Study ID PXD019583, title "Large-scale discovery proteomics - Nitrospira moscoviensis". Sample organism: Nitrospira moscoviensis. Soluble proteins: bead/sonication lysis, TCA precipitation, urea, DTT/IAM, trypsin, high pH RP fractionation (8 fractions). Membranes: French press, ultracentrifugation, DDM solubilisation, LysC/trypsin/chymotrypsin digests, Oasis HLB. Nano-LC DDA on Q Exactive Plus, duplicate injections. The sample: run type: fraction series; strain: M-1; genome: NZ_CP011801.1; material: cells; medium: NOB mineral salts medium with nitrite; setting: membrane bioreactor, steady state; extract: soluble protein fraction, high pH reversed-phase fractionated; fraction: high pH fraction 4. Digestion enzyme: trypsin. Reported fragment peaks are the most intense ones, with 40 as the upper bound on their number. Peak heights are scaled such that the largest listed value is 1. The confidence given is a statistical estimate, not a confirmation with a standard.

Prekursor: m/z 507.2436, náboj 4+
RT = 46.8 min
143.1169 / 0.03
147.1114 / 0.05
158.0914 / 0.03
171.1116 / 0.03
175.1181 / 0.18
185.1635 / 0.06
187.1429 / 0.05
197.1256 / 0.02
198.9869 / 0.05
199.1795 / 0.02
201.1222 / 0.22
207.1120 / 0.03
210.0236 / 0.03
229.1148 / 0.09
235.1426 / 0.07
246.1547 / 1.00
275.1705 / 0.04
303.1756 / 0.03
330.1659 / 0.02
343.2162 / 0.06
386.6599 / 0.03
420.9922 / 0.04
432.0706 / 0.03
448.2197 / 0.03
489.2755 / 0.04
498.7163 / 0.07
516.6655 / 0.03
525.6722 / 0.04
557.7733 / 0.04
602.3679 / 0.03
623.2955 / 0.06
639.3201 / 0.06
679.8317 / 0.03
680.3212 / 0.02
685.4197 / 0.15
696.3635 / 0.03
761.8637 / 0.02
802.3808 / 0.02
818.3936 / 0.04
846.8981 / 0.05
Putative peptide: VYAGGGYLMHREPASFDR
Reliability: 90%
Alternative assignments: -
Chemical formula: C90H132N26O26S | Monoisotopic mass: 2024.9527 Da | Share of listed intensity explained: 18% | Backbone bonds with an ion: 7 of 17 | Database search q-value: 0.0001 | Measured neutral mass: 2024.945 Da | Residues whose order the peaks leave open: V1-A3, G6-Y7, H10-D17
Marked peaks:
y1-17: 158.09
y1: 175.12
a2: 235.14
b5: 448.22
y9(2+): 557.77
y10(2+): 623.30
y11(2+): 679.83
y14(2+): 818.39
y15(2+): 846.90